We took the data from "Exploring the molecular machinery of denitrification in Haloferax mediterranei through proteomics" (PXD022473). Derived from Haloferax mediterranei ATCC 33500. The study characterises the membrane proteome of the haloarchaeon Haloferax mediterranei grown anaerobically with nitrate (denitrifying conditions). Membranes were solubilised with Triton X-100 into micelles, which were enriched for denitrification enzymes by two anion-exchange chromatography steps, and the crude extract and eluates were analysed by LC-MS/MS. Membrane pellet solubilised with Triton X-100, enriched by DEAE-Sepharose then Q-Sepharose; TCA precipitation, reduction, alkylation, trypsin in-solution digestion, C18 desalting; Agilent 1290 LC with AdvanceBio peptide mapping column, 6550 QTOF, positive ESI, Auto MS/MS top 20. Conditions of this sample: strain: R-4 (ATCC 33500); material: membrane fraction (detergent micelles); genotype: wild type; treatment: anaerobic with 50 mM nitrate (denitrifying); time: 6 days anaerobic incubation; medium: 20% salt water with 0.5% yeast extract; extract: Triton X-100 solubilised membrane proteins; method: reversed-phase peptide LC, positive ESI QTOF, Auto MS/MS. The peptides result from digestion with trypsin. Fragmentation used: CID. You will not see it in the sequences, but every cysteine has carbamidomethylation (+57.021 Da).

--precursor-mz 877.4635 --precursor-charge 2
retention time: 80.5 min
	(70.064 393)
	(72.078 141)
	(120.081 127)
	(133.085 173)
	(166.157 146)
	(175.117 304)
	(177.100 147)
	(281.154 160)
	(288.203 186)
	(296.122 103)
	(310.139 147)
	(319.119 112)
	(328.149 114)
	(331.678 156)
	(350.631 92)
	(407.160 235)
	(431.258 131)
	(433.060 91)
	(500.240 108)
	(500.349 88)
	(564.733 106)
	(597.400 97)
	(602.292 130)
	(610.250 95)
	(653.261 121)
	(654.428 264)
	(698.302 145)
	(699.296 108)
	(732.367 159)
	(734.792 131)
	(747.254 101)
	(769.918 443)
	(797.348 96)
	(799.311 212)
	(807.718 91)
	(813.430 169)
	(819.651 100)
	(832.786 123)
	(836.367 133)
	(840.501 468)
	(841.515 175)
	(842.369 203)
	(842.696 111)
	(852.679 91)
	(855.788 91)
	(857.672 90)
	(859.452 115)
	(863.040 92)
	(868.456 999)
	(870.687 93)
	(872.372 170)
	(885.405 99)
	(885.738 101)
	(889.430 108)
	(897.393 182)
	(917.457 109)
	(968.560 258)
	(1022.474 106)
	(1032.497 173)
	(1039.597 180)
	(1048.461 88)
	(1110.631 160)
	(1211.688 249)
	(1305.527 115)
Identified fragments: 175.117 = y1, 288.203 = y2, 500.349 = y4, 597.400 = y5, 654.428 = y6, 840.501 = y7, 968.560 = y8, 1039.597 = y9, 1110.631 = y10, 1211.688 = y11, 769.918 = y14++, 813.430 = y15++, 296.122 = b3-NH3, 698.302 = b7-NH3, 897.393 = b9-NH3, 868.456 = prec-H2O++, 310.139 = int PTE-H2O, 328.149 = int PTE, 70.064 = imm. P, 72.078 = imm. V
Best hit: QSPTETAAQWGPVLLR - very strong, 99%
PTMs: none | Monoisotopic mass: 1752.9159 Da | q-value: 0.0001 | Organism: Haloferax mediterranei | Observed mass: 1752.912 Da | Residues the ladder does not order: P3-E5, V13-L14